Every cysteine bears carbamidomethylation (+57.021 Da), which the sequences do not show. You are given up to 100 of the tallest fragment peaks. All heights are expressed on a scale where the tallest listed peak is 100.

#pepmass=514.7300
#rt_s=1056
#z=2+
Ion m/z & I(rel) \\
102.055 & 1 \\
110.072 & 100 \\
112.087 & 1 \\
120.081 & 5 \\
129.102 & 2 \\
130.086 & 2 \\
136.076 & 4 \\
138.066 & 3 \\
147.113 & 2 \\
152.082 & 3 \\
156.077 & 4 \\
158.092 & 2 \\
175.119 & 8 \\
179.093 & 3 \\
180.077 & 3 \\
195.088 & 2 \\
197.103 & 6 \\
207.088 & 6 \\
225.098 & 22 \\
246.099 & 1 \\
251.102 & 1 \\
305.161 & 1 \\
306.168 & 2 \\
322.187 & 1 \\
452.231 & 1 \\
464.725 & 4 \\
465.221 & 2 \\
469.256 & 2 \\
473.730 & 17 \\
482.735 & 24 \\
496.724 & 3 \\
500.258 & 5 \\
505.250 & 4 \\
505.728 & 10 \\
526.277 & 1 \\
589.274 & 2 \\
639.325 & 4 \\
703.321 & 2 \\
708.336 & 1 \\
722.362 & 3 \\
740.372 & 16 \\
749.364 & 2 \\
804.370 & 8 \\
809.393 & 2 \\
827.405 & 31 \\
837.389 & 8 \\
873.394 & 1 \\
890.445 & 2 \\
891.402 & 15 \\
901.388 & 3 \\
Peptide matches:
1. HSTSM(+15.99)FFR | 90%
Calculated mass: 1027.4546 Da; Share of listed intensity explained: 75%; Cleavages seen: 6 of 7; Neutral mass: 1027.445 Da; Stretches of unproven order: S4-M5
Assignments: 110.07 (imm H), 112.09 (imm R-NH3), 120.08 (imm F), 158.09 (y1-NH3), 175.12 (y1), 197.10 (a2), 207.09 (b2-H2O), 225.10 (b2), 305.16 (y2-NH3), 322.19 (y2), 452.23 (y3-NH3), 469.26 (y3), 482.74 (prec-CH4SO^2), 505.73 (prec-H2O^2), 639.33 (y5-CH4SO), 703.32 (y5), 740.37 (y6-CH4SO), 804.37 (y6), 827.41 (y7-CH4SO), 873.39 (y7-H2O), 891.40 (y7)

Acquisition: Taxon: Homo sapiens. Experimental condition: material: blood plasma. Digested with trypsin. Fragmentation used: HCD.